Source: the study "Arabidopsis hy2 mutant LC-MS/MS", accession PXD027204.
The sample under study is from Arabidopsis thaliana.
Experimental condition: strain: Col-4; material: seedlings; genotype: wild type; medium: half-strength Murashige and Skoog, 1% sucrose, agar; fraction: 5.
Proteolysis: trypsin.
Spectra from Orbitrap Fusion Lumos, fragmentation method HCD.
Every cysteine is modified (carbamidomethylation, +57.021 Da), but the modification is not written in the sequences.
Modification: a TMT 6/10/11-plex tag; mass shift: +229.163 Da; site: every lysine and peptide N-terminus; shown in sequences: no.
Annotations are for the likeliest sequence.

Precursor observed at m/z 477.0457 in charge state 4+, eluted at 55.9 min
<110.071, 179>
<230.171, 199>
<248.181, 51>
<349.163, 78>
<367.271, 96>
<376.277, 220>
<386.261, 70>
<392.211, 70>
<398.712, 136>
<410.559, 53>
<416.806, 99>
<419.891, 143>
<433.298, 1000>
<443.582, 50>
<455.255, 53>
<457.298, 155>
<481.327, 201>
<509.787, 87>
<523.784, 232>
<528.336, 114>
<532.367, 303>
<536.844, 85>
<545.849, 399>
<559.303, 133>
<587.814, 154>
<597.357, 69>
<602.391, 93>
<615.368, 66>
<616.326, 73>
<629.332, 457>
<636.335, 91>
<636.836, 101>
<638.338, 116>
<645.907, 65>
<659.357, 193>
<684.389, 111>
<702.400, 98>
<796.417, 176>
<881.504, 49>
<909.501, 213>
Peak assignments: 230.171: tag ion; 367.271: y2++; 376.277: y1+; 386.261: b2+; 416.806: y3++; 457.298: b3+; 481.327: y4++; 528.336: b4+; 536.844: y5-H2O++; 545.849: y5++; 597.357: b5-H2O+; 602.391: y6++; 615.368: b5+; 645.907: y7++; 684.389: b6-H2O+; 702.400: b6+
Suggested sequence: GVAASSLEEVKK
Probability: 0.99
PTMs: only the fixed ones
Elemental formula: C76[13C]12H152N17[15N]3O25
Theoretical neutral mass: 1904.1551 Da
Intensity explained: 34%
Bond coverage: 10 of 11
Observed mass: 1904.154 Da
Order not shown by the fragments: G1-V2
Likely interfering peptide: LSGGDHIHAGTVVGK/4 at m/z 477.28, with 433.298: y2+; 532.367: y3+; 659.357: b5+; 796.417: b6+; 909.501: b7+